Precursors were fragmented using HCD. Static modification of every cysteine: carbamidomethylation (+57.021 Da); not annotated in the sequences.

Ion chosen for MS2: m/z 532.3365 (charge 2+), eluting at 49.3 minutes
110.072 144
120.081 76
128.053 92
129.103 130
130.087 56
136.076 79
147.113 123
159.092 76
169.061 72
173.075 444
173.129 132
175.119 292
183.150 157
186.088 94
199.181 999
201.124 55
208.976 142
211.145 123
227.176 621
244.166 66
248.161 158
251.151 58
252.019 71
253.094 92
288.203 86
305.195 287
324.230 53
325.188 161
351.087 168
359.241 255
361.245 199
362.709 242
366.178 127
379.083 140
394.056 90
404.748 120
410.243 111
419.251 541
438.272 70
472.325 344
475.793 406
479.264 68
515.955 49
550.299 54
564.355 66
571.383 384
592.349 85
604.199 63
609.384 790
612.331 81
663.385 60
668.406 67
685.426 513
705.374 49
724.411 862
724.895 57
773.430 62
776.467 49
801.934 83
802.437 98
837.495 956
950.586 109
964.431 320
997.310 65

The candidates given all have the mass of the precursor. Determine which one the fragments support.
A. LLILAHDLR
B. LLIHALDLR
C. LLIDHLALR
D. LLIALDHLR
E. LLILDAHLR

Select C (LLIDHLALR).

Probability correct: 99%
Ions assigned: 110.072 is imm H | 175.119 is y1 | 199.181 is a2 | 227.176 is b2 | 251.151 is int HL | 253.094 is int DH | 288.203 is y2 | 305.195 is y5++ | 359.241 is y3 | 362.709 is y6++ | 366.178 is int IDH | 410.243 is y7-H2O++ | 419.251 is y7++ | 472.325 is y4 | 475.793 is y8++ | 479.264 is int LIDH | 564.355 is a5 | 592.349 is b5 | 609.384 is y5 | 724.411 is y6 | 776.467 is b7 | 837.495 is y7 | 950.586 is y8